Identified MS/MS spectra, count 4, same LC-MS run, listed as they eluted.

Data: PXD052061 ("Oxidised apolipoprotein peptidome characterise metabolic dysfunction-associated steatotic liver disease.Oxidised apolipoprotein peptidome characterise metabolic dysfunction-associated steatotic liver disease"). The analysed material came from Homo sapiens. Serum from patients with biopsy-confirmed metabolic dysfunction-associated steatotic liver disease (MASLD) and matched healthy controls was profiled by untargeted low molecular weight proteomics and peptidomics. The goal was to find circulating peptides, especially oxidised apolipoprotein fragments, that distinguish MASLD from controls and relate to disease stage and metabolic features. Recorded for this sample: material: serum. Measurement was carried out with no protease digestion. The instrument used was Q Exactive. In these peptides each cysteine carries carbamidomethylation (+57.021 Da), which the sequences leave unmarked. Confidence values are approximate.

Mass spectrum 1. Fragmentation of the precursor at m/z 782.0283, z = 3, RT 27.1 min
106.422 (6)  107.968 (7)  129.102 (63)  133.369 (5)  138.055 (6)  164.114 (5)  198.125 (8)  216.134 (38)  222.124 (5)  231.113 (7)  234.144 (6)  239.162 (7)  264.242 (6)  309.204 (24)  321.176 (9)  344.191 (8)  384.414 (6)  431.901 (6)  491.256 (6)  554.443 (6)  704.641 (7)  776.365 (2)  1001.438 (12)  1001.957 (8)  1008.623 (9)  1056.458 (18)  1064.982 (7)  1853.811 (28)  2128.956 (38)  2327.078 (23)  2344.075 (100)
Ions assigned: y2 +KS 234.14, y3 +S 321.18, y17 1853.81, y19 +QF 2128.96, y19 2+ 1064.98, b2 +SK 216.13, b3 +Q 344.19, b4 +F 491.26, y19-NH3 2+ 1056.46, b2-H2O 198.13, parent-NH3 3+ 776.37, parent 2344.08
Possible peptides: {"SKQFTSSTSYNRGDSTFESKS": 0.90}
Molecular formula: C98H150N28O39; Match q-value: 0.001; Taxon: Homo sapiens; Measured neutral mass: 2343.063 Da

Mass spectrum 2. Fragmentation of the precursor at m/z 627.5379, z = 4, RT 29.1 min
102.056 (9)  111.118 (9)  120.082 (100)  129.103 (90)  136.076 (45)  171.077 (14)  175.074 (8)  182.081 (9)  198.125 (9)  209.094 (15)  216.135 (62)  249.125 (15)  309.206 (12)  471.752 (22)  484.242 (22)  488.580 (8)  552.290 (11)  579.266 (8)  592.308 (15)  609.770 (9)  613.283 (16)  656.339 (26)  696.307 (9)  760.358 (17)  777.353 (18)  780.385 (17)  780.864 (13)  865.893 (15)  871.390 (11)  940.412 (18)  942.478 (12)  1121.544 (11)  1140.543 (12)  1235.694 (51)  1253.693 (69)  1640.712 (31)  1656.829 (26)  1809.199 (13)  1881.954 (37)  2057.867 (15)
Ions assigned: y1 +Y 182.08, y4 +SKS 484.24, y5 +E 613.28, y6 +F 760.36, y13 2+ 777.35, y14 +S 1640.71, y15 2+ +T 871.39, b2 +SK 216.14, b5 +QFT 592.31, b2-H2O 198.13, b16-NH3 2+ 865.89, E immonium 102.06, F immonium 120.08, Y immonium 136.08
Possible peptides: {"SKQFTSSTSYNRGDSTFESKSY": 0.90}
Molecular formula: C107H159N29O41; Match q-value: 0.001; Taxon: Homo sapiens; Measured neutral mass: 2506.122 Da

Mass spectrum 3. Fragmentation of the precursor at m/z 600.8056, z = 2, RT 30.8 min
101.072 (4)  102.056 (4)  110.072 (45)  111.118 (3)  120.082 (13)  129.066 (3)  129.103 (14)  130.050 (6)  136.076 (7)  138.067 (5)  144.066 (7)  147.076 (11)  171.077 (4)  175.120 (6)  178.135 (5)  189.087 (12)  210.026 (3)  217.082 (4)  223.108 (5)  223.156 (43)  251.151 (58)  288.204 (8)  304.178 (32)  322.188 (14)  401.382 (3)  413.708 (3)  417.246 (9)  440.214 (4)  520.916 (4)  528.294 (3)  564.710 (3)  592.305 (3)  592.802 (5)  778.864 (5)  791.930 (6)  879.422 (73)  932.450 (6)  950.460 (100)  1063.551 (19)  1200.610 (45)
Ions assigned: y1 +R 175.12, y2 +L 288.20, y3 +E 417.25, y7 879.42, y7 2+ 440.21, y8 +A 950.46, y9 +L 1063.55, b2 +HL 251.15, b3 +A 322.19, y8-H2O 932.45, b3-H2O 304.18, a2 223.16, parent 1200.61, E immonium 102.06, H immonium 110.07, Y immonium 136.08
Possible peptides: {"HLAPYSDELR": 0.95}
Molecular formula: C53H81N15O17; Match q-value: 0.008; Taxon: Homo sapiens; Measured neutral mass: 1199.597 Da

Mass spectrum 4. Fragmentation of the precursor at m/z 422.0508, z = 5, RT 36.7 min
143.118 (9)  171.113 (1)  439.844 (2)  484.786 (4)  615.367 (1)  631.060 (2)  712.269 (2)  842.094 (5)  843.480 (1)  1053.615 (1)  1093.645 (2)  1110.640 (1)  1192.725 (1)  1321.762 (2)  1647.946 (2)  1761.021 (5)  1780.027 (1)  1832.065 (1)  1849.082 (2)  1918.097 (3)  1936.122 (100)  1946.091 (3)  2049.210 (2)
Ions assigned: y5 615.37, y7 +VE 843.48, y10 +GPL 1110.64, y16 1849.08, y17 +S 1936.12, y18 +L 2049.21, b2 +GL 171.11, b10 1053.62, y14-NH3 1647.95, y15-NH3 1761.02, y16-NH3 1832.07, y17-H2O 1918.10, a2 143.12
Possible peptides: {"GLSAIRERLGPLVEQGRVR": 0.90}
Molecular formula: C90H160N32O26; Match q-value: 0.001; Taxon: Homo sapiens; Measured neutral mass: 2105.218 Da